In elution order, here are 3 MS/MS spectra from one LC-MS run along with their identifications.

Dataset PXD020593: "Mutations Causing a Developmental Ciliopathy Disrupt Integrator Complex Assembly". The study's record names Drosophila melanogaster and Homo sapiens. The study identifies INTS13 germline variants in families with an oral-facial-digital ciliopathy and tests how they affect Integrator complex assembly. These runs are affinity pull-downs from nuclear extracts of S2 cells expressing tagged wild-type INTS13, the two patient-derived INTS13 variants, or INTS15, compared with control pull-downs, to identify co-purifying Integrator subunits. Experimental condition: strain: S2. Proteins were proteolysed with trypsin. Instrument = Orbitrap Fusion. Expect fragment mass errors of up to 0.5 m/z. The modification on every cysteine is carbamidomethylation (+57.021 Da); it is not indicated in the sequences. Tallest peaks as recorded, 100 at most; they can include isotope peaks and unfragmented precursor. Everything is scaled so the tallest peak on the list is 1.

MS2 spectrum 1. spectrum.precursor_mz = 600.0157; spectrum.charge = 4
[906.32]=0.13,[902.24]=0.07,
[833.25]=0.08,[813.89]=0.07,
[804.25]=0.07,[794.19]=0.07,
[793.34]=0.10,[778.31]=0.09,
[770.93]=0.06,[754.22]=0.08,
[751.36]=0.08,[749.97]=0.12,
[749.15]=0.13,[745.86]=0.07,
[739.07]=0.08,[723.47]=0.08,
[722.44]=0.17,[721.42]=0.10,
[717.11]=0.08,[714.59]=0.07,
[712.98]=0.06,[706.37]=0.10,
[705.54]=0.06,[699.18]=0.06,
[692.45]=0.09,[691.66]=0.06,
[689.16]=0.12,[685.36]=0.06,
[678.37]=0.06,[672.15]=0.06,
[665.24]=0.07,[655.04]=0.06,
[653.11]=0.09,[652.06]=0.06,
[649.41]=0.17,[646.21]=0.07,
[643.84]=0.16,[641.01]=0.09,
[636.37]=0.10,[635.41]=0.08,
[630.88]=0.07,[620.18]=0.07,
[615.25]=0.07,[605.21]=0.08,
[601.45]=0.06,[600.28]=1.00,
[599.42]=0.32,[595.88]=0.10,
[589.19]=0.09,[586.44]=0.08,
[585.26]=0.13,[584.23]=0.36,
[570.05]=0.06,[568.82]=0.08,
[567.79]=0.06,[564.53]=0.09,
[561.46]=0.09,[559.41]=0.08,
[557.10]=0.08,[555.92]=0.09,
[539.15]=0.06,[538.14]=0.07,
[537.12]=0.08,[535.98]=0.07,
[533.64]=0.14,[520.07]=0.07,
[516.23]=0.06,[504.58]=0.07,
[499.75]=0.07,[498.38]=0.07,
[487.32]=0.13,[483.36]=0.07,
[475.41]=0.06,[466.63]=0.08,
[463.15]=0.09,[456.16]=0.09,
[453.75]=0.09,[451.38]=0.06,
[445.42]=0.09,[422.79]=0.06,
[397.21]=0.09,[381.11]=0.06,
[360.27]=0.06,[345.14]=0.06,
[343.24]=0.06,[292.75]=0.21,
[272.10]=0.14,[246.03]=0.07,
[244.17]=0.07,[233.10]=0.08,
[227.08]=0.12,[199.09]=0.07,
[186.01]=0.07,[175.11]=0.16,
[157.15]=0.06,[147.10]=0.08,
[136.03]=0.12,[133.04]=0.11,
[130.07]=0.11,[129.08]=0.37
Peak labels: y1 = 175.11; y2 = 272.10; y5 = 665.24; y6 = 722.44; y8 = 906.32; y10^2+ = 615.25; y11^2+ = 643.84; b5-H2O = 589.19; b6-H2O = 646.21; b7^2+ or y7^2+ = 397.21; y7 or b7 = 793.34; Imm-Y = 136.03; y6 M+1 = 723.47
Likeliest peptide: EKHPDGESACGYCLAGQQHPR
Est. probability: 99%

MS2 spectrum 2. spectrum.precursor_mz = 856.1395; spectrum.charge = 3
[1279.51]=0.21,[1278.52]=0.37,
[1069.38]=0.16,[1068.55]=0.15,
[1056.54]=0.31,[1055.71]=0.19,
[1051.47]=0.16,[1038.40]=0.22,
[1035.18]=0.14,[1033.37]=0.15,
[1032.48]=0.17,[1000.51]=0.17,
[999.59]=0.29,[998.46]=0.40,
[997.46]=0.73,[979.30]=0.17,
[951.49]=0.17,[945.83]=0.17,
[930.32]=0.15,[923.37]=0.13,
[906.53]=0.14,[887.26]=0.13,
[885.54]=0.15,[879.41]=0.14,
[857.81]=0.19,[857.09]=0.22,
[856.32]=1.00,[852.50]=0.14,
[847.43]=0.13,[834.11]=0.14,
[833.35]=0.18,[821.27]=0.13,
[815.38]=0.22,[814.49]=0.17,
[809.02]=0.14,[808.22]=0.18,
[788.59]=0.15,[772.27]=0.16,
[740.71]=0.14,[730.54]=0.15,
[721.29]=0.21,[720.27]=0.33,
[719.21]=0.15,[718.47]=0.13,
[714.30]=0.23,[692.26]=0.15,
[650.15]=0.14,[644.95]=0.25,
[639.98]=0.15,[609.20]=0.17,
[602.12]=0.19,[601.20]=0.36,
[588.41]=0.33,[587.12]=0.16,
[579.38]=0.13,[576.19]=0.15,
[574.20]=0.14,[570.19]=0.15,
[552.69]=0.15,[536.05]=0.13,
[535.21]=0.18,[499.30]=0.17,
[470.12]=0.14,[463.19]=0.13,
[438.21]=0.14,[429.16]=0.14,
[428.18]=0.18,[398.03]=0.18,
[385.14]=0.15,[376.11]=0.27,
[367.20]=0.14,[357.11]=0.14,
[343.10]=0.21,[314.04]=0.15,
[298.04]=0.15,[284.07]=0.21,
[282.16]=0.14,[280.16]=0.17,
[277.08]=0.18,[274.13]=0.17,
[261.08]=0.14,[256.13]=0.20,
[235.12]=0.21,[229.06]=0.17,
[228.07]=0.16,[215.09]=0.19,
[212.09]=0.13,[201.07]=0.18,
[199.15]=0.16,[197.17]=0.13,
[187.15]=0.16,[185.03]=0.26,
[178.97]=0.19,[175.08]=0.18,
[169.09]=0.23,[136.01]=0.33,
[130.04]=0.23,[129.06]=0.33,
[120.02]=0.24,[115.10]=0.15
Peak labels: y1 = 175.08; y3^2+ = 187.15; y5 = 601.20; y6 = 714.30; y9 = 997.46; y9^2+ = 499.30; y10 = 1068.55; y12 = 1278.52; y12^2+ = 639.98; y16^2+ = 879.41; y20^2+ = 1056.54; b2 = 169.09; b3 = 256.13; b4 = 343.10; b10 = 923.37; b11 = 1038.40; b12^2+ = 588.41; b13^2+ = 644.95; b21^2+ = 1032.48; y10-NH3 = 1051.47; b12-H2O^2+ = 579.38; a3 = 228.07; a5 = 428.18; y9 M+1 = 998.46; y12 M+1 = 1279.51
Likeliest peptide: APSSLLGSPLDHLPLAPSVLPMPTR
Est. probability: 99%

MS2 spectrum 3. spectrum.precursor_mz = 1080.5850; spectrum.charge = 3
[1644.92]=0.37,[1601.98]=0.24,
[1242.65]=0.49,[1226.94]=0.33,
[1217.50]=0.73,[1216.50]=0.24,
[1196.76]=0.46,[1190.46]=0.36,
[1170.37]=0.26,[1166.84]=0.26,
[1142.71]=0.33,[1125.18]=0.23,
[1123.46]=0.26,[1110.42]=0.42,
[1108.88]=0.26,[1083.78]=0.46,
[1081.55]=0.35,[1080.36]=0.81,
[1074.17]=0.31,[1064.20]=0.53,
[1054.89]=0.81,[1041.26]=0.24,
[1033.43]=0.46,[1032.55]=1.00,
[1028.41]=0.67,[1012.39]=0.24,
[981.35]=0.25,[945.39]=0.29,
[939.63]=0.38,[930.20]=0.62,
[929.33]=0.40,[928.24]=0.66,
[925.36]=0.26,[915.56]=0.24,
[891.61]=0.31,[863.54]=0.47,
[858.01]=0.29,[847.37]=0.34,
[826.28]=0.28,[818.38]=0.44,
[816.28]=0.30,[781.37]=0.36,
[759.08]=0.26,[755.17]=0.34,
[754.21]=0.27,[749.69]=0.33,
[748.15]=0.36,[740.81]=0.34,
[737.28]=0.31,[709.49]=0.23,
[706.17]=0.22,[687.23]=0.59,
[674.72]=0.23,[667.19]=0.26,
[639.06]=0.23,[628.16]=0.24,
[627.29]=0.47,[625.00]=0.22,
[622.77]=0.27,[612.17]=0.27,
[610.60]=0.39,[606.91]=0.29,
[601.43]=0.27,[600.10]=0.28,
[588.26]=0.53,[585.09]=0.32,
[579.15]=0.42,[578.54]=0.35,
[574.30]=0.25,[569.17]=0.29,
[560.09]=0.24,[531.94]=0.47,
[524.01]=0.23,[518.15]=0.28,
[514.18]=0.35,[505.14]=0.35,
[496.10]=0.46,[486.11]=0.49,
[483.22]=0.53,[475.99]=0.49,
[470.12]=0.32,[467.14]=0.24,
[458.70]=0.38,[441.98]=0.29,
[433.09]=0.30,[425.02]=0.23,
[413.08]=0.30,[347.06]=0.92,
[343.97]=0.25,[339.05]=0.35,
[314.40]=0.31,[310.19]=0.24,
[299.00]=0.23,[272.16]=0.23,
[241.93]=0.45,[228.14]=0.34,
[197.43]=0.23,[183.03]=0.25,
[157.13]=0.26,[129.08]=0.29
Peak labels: y3 = 347.06; y5 = 588.26; y6 = 687.23; y7 = 816.28; y9 = 1028.41; y11 = 1216.50; b5 = 514.18; b6 = 627.29; b9 = 925.36; b11 = 1110.42; b15^2+ = 748.15; b18^2+ = 891.61; b20^2+ = 1012.39; y1-H2O = 129.08; b7-H2O = 737.28; b6 M+1 = 628.16
Likeliest peptide: TLVEAIQVANANISATNAELSTVLEVLQAEK
Est. probability: 90%